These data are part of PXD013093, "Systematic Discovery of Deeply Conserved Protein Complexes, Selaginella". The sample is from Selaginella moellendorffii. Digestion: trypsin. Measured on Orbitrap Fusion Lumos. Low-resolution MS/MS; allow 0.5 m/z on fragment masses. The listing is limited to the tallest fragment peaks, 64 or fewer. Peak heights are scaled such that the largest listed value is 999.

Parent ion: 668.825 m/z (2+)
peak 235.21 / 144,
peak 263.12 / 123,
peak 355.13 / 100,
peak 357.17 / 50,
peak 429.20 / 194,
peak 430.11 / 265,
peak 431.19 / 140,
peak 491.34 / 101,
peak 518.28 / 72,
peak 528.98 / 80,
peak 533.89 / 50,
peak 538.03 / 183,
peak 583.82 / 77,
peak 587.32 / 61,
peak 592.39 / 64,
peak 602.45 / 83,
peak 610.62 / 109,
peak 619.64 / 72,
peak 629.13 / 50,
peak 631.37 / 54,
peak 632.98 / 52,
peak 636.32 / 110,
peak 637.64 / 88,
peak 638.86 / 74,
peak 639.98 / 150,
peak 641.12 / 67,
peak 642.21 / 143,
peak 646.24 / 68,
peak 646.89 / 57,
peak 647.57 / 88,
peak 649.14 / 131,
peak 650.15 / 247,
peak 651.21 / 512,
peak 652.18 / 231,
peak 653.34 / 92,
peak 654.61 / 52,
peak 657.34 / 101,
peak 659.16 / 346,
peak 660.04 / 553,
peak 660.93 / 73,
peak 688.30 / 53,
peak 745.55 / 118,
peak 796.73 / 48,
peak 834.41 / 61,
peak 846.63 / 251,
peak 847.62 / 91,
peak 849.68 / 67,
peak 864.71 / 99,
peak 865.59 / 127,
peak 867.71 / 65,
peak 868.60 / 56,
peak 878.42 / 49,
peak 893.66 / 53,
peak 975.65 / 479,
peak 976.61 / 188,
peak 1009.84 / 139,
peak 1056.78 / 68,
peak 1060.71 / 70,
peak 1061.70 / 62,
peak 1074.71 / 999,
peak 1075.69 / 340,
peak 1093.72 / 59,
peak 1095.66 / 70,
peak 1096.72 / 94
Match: YVVETNYYGTK (prob. 0.99)
Mods: none
Monoisotopic mass: 1335.6347 Da
Cleavages seen: 5 of 10
Order not fixed by the main ion series: Y1-V2, Y7-K11
What each peak is: y5 (631.37) | y6 (745.55) | y7 (846.63) | y8 (975.65) | y9 (1074.71) | y9++ (538.03) | b2 (263.12) | b4 (491.34) | b5 (592.39) | y9-H2O (1056.78) | a2 (235.21) | precursor-H2O++ (660.04) | y7 iso1 (847.62) | y8 iso1 (976.61) | y9 iso1 (1075.69)